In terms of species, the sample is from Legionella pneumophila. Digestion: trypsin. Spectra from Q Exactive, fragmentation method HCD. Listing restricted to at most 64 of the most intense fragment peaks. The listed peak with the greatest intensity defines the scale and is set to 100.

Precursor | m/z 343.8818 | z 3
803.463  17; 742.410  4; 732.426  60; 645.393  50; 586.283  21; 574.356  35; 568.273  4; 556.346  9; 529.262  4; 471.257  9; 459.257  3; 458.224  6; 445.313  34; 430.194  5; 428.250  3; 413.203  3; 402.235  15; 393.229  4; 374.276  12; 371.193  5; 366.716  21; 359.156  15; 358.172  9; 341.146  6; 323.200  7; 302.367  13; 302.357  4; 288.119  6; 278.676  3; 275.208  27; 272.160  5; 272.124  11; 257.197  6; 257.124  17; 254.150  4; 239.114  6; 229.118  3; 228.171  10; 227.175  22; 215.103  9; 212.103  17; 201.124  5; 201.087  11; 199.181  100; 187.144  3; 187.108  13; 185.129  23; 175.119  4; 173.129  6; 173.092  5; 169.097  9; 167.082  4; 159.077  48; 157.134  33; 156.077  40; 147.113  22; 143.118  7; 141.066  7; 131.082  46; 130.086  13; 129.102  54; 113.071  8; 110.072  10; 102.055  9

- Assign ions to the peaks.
  y1 (147.11), y2 (275.21), y3 (374.28), y4 (445.31), y5 (574.36), y6 (645.39), y6++ (323.20), y7 (732.43), y7++ (366.72), y8 (803.46), y8++ (402.24), b2 (227.18), y1-H2O (129.10), y1-NH3 (130.09), y2-H2O (257.20), y5-H2O (556.35), y5-H2O++ (278.68), y8-H2O++ (393.23), a2 (199.18), internal-AS-CO (131.08), internal-AS-H2O (141.07), internal-LA-CO (157.13), internal-AS (159.08), internal-AE-CO (173.09), internal-LA (185.13), internal-AE (201.09), internal-VK (228.17), internal-LAS-H2O (254.15), internal-AEA (272.12), internal-LAS (272.16), internal-SAE (288.12), internal-ASAE (359.16), internal-AEAV (371.19), internal-EAVK (428.25), immonium E (102.06)

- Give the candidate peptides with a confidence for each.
  - LLASAEAVKK [0.99]

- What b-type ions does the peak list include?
  b2.

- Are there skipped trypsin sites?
  It contains 1, located after K9.

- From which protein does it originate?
  Acetyl-CoA C-acetyltransferase (JBJ86_02875, A0AAN5PHP2), residues 280 to 289; it is shared, with other genes numbering 4.